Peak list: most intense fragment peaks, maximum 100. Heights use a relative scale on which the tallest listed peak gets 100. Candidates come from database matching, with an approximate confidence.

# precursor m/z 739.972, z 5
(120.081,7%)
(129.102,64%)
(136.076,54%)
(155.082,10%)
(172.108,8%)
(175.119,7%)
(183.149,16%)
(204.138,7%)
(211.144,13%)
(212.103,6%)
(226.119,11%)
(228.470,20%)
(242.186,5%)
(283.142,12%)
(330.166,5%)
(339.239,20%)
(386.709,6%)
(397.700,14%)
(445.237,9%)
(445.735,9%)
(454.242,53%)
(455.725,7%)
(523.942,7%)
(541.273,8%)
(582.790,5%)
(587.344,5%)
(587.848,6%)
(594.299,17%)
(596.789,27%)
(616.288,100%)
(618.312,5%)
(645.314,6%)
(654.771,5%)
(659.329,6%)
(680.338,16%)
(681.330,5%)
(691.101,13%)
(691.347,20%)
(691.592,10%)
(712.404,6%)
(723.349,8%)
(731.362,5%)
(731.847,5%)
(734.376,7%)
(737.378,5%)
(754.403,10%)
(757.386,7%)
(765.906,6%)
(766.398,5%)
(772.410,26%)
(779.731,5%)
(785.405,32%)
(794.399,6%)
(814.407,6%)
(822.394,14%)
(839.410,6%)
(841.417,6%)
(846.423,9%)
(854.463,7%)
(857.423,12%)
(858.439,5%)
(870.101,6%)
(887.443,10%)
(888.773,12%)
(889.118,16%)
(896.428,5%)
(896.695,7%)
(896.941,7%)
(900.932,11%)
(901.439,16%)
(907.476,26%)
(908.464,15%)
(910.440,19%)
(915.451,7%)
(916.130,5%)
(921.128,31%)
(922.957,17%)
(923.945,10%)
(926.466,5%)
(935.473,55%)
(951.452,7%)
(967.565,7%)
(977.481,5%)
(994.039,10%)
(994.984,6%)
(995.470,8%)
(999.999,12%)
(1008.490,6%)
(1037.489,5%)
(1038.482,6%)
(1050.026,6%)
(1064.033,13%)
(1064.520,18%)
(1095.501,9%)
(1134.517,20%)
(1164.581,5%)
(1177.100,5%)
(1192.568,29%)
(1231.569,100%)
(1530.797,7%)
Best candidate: LPFRGNSYPGAAEGRAEAPGQPLKPPEGQEGFSQR (90%)
Modifications: none
Monoisotopic mass: 3694.8241 Da
Intensity explained: 50%
Bond coverage: 14 of 34
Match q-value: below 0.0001
Precursor neutral mass: 3694.824 Da
Order taken from the database: L1-P2, F3-S7, G10-E17, P19-G20, P22-L23, P26-Q29, G31-Q34
Peak assignments: y11 (1231.569) | y11^2+ (616.288) | b8 (935.473) | Imm-Y (136.076) | y14^2+ (785.405) | y27^3+ (921.128) | b7 (772.410) | a8 (907.476) | PLK internal (339.239) | y10 (1134.517) | b18^2+ (922.957) | y5 (594.299) | y12^2+ (680.338) | a2 (183.149) | b2 (211.144) | b21^2+ (1064.033) | b20^2+ (999.999) | y26^3+ (888.773) | PGQ internal (283.142) | QP internal (226.119) | b17^2+ (887.443) | PG internal (155.082) | b7-18 (754.403) | y6 (723.349) | y1 (175.119) | y14^3+ (523.942) | Imm-F (120.081) | b16-17^2+ (814.407) | b7^2+ (386.709) | PFRGNS internal (659.329) | y17^2+ (926.466) | LK internal (242.186) | b23^3+ (779.731)

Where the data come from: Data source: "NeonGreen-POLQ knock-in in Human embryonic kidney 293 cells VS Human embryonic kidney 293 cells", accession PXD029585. The material is from Homo sapiens. Sample conditions: strain: HEK-293T; material: nuclear extract; extract: mNeonGreen-Trap immunoprecipitation. Cleaved with trypsin. The peptide ions were fragmented by HCD; the mass spectrometer was Orbitrap Exploris 480.